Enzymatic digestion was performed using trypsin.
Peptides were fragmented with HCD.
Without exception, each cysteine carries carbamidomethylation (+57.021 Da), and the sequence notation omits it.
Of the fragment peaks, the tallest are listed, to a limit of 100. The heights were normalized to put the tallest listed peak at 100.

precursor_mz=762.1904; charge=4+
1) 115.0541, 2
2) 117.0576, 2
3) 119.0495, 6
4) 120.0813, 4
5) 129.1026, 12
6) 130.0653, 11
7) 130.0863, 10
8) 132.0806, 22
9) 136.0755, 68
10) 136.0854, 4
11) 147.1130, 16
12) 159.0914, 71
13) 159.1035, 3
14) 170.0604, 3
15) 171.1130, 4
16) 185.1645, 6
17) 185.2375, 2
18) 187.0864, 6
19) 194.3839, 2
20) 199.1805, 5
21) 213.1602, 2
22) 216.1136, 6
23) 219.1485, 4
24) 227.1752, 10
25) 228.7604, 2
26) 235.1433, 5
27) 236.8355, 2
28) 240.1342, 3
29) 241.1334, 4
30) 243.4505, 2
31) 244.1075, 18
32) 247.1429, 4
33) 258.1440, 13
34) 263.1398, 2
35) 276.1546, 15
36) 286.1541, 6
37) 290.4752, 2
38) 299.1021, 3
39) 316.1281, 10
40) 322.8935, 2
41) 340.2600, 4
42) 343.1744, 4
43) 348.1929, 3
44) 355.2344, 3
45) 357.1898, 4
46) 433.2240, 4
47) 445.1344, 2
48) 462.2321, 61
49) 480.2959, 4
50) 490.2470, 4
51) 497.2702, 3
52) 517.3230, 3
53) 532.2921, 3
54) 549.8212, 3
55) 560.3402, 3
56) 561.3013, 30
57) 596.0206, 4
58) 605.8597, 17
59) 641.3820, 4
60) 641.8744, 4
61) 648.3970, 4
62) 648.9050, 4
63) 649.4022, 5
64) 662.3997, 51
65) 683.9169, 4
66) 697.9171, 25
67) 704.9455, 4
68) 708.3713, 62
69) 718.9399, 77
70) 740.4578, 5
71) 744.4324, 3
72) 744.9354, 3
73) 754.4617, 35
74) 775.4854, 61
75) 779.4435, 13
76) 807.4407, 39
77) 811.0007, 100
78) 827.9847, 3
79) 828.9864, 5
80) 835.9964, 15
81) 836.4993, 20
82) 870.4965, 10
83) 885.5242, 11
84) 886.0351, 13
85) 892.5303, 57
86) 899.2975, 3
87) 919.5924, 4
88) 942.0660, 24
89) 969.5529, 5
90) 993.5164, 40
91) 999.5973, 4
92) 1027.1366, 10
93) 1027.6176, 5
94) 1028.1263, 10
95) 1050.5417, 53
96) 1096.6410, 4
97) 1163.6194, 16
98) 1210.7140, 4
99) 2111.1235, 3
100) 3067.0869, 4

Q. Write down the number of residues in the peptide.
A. Peptide length = 26 residues.

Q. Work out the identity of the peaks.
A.
* 120.0813 = imm(F)
* 129.1026 = y1-18
* 130.0863 = y1-17
* 136.0755 = imm(Y)
* 147.1130 = y1
* 159.0914 = imm(W)
* 171.1130 = internal GL
* 185.1645 = internal VI-28
* 199.1805 = internal LL-28
* 213.1602 = internal VI
* 216.1136 = internal GW-28
* 219.1485 = internal VF-28
* 227.1752 = internal LL
* 235.1433 = internal YV-28
* 244.1075 = internal GW
* 247.1429 = internal VF
* 258.1440 = y2-18
* 263.1398 = internal YV
* 276.1546 = y2
* 286.1541 = internal WV
* 316.1281 = internal WE
* 340.2600 = internal LLI
* 343.1744 = internal GWV
* 348.1929 = internal LAY
* 355.2344 = internal QLL
* 357.1898 = internal IGW
* 433.2240 = internal WVF
* 462.2321 = y3
* 490.2470 = internal GWVF
* 497.2702 = y7^2
* 517.3230 = b14^3
* 532.2921 = internal WVFV
* 561.3013 = y4
* 605.8597 = b11^2
* 662.3997 = b12^2
* 708.3713 = y5
* 718.9399 = b13^2
* 775.4854 = b14^2
* 807.4407 = y6
* 811.0007 = b15^2
* 870.4965 = b8
* 892.5303 = b16^2
* 942.0660 = b17^2
* 969.5529 = b9
* 993.5164 = y7
* 1027.1366 = b19^2
* 1050.5417 = y8
* 1163.6194 = y9
* 1210.7140 = b11

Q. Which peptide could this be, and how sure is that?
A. KVGLMNRAVQLLILAYVIGWVFVWEK
Assignment confidence: 99%
Alternative assignments: none in contention

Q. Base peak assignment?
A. Ion b15^2 is the peak at m/z 811.0007: the first 15 residues (KVGLMNRAVQLLILA), charge 2+.

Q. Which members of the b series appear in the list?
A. b8, b9, b11, b12, b13, b14, b15, b16, b17 and b19.

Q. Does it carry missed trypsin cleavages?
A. The enzyme failed to cut after K1 and R7, giving a count of 2.

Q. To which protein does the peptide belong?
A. P2X purinoceptor 4 (P2RX4, Q99571), residues 27 to 52.